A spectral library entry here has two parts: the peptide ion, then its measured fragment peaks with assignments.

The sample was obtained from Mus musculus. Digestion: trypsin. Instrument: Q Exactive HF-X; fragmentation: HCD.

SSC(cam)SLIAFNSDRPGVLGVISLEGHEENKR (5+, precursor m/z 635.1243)
110.072	47	imm(H)
120.081	999	imm(F)
129.102	177	?
130.086	73	?
133.043	66	imm(C(cam))
136.076	46	?
147.077	43	a2
147.113	215	?
157.133	62	?
159.092	44	?
173.129	128	?
175.119	75	y1
191.118	60	?
199.181	68	?
201.124	610	?
215.140	46	?
215.662	116	?
219.113	52	?
221.129	44	?
229.119	445	?
249.123	48	?
258.145	53	?
261.157	45	?
267.149	109	?
270.146	79	?
275.171	84	?
294.182	50	?
295.145	50	?
301.189	42	?
303.953	43	?
319.204	78	?
331.166	88	?
334.141	54	?
362.169	183	?
369.215	51	?
376.187	253	?
388.258	74	?
417.264	42	y3
426.271	45	?
427.266	55	?
447.728	94	?
459.292	97	?
476.803	68	?
490.801	71	?
497.264	73	?
499.738	42	y8^2
517.208	66	b5-H2O
521.261	326	?
535.218	80	b5
540.351	268	?
546.303	212	y4
556.280	49	y9^2
568.295	59	?
587.354	101	?
595.830	66	?
599.794	230	y10^2
626.286	50	?
630.332	131	?
645.323	90	?
648.305	69	b6
656.336	211	y11^2
675.326	63	?
681.381	60	?
695.899	93	?
696.390	49	?
702.364	51	?
716.352	49	?
719.344	49	b7
723.332	615	?
731.388	117	y20^3
734.381	162	y13^2
747.382	482	?
750.494	181	?
750.915	41	?
758.900	41	?
759.927	73	?
764.060	59	?
769.403	252	y21^3
810.421	58	?
815.432	43	?
818.425	171	y22^3
833.526	139	?
836.427	55	?
838.358	303	?
842.104	148	y23^3
851.539	212	?
852.412	61	y7-NH3
852.937	59	b16^2
869.429	72	y7
880.130	41	?
881.414	50	?
894.451	651	?
896.470	84	?
909.393	267	?
1041.519	302	?
1044.464	75	?
1056.466	143	?
1091.599	264	?
1157.512	120	?
1184.663	51	?
Posterior probability: 99%

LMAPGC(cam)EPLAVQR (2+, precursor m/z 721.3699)
101.071	137	imm(Q)
102.055	44	imm(E)
110.072	88	?
120.081	86	?
129.102	186	?
130.086	50	?
133.043	97	imm(C(cam))
136.076	94	?
141.102	61	?
147.113	114	?
155.081	70	?
157.134	52	?
159.076	39	?
169.098	76	?
169.134	101	?
173.092	64	?
175.119	131	y1
185.128	47	?
193.096	39	?
200.139	44	?
201.088	62	?
209.139	53	?
212.103	60	?
217.137	244	a2
226.119	79	APG internal
227.102	44	?
228.134	45	?
235.118	50	?
237.134	44	?
242.151	71	?
245.132	354	b2
288.201	42	?
297.156	60	?
303.178	65	y2
303.912	61	?
303.953	40	?
315.111	81	PGC(cam) internal
316.168	88	b3
320.161	159	?
325.185	53	?
347.192	40	?
384.174	88	?
385.154	65	?
388.217	53	?
396.221	60	?
402.180	135	?
402.245	40	y3
405.157	40	?
425.176	62	?
444.154	160	PGC(cam)E internal
473.280	39	y4
480.191	186	?
517.261	47	?
558.748	42	?
563.788	999	y10^2
579.819	41	?
599.306	329	y11^2
606.771	75	?
607.277	327	?
630.348	151	?
665.858	48	?
683.421	398	y6
685.374	59	?
687.370	89	?
703.323	122	?
704.341	46	?
712.841	49	?
713.374	111	?
714.356	42	?
718.346	71	?
800.440	40	?
812.463	139	y7
846.446	56	?
849.949	68	?
850.431	55	?
856.491	90	?
857.493	106	?
887.481	187	?
898.438	41	?
957.503	47	?
958.526	43	?
972.493	87	y8
974.517	81	?
978.432	43	?
979.425	70	?
1029.516	178	y9
1042.487	49	?
1044.579	81	?
1045.570	166	?
1046.558	49	?
1057.579	87	?
1087.582	59	?
1113.550	40	?
1114.609	116	?
1126.569	397	y10
1144.640	84	?
1197.607	96	y11
1198.588	57	?
1213.546	48	?
1272.685	40	?
Posterior probability: 99%

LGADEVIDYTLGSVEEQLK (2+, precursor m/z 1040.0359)
101.072	108	imm(Q)
104.053	98	?
106.017	95	?
107.316	142	?
110.072	144	?
120.081	218	?
129.102	217	y1-H2O
133.059	105	?
133.460	100	?
136.076	220	imm(Y)
147.113	132	y1
157.098	148	?
171.114	187	b2
197.129	119	?
199.181	105	?
215.138	257	?
244.093	114	GAD internal
292.132	164	?
303.935	999	?
346.179	177	?
357.178	193	b4
401.578	110	?
423.171	129	?
486.214	187	b5
557.298	174	?
585.286	248	b6
637.310	127	?
670.381	136	?
680.351	124	b7-H2O
698.383	125	b7
889.457	293	y8
914.452	133	?
1002.565	240	y9
1103.592	279	y10
1176.625	136	?
1343.735	994	?
1345.721	305	?
1381.668	415	y12
1494.763	321	y13
1597.898	300	?
Posterior probability: 90%